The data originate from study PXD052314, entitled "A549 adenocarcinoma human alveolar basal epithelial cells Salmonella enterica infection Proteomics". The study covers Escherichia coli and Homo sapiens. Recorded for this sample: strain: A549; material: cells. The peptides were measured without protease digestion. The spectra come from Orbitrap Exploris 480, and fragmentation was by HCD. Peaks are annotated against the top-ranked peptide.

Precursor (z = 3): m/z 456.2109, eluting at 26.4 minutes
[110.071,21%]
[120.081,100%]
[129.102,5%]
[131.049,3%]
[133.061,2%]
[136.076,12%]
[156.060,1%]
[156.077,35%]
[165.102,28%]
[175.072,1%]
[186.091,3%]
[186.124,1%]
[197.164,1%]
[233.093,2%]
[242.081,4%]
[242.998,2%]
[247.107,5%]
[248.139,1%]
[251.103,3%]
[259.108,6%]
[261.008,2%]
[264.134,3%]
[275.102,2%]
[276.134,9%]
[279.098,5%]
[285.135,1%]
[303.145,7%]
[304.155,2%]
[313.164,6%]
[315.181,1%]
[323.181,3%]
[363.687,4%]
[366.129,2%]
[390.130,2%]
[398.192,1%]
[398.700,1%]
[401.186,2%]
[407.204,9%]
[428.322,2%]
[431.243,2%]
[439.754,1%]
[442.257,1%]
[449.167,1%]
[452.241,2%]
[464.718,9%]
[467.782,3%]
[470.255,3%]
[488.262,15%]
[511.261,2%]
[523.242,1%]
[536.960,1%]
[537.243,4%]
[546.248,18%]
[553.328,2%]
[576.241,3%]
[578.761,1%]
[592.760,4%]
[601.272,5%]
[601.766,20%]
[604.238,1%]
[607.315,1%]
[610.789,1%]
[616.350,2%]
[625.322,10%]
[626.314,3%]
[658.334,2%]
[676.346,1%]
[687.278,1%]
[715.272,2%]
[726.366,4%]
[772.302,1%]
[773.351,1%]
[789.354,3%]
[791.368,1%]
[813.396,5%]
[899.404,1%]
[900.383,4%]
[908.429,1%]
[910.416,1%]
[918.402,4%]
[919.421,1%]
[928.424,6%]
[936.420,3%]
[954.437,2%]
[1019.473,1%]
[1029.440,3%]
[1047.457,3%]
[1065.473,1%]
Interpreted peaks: y1 +H = 156.077, y2 +F = 303.145, y3 +K = 431.243, y4 +G = 488.262, y5 +H = 625.322, y5++ = 313.164, y6 +T = 726.366, y6++ = 363.687, y7 +S = 813.396, y7++ = 407.204, y8 +D = 928.424, y8++ = 464.718, y9++ +Y = 546.248, b2 +FQ = 276.134, y2-H2O = 285.135, y8-H2O = 910.416, y9-H2O++ = 537.243, y10-H2O++ = 601.272, y10-NH3++ = 601.766, b2-NH3 = 259.108, b9-NH3 = 1047.457, a2 = 248.139, int. GK = 186.124, int. YD-CO = 251.103, int. YD = 279.098, int. HGK = 323.181, int. YDS = 366.129, H immonium = 110.071, F immonium = 120.081, Y immonium = 136.076
Top hit: FQYDSTHGKFH (99%)
PTMs: none
Precursor error: +0.5 ppm
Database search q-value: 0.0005
Taxon: Homo sapiens
Precursor neutral mass: 1365.611 Da
Residues whose order the peaks leave open: F1-Q2